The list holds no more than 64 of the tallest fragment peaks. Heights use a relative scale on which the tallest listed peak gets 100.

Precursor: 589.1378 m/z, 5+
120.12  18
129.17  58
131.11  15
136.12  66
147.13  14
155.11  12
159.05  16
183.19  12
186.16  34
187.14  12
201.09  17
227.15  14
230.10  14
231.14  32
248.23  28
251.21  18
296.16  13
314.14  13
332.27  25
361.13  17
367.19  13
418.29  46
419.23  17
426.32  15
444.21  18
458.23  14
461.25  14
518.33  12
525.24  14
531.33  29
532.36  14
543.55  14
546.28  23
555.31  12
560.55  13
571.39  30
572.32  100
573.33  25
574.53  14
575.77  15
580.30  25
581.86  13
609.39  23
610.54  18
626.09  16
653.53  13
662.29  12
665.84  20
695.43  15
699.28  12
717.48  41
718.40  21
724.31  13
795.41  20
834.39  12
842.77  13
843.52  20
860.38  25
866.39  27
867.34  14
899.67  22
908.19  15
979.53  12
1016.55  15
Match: SASLHLPKLSITGTYDLKSVLGQ(deam)LGITK (0.95)
Modified residues: deamidation on Q23; Elemental formula: C133H225N33O41; Monoisotopic mass: 2940.6536 Da; Mass error: -0.3 ppm; Cleavages seen: 9 of 27; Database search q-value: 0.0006; Protein match: Alpha-1-antitrypsin (SERPINA1, P01009); Protein positions: 307-334; Protein's organism: Homo sapiens; Neutral mass: 2940.653 Da; Order not fixed by the main ion series: S1-A2, S3-L6, P7-G13, T14-K18, S19-L21, G22-Q23, G25-I26
Fragment matches: 129.17 is y1-H2O | 131.11 is a2 | 136.12 is Imm-Y | 147.13 is y1 | 159.05 is b2 | 231.14 is y2-NH3 | 248.23 is y2 | 418.29 is y4 | 419.23 is y4 13C | 531.33 is y5 | 532.36 is y5 13C | 609.39 is b6 | 653.53 is b13 2+ | 717.48 is y7 | 718.40 is y7 13C | 899.67 is b17 2+ or y25 3+ | 1016.55 is y10

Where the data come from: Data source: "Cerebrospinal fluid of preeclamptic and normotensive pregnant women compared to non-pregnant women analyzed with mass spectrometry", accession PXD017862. The sample was taken from Homo sapiens. The protein sample was treated with trypsin for digestion. The instrument in this experiment was Orbitrap Fusion Lumos; ions were fragmented by HCD. Fragment tolerance: 0.5 m/z.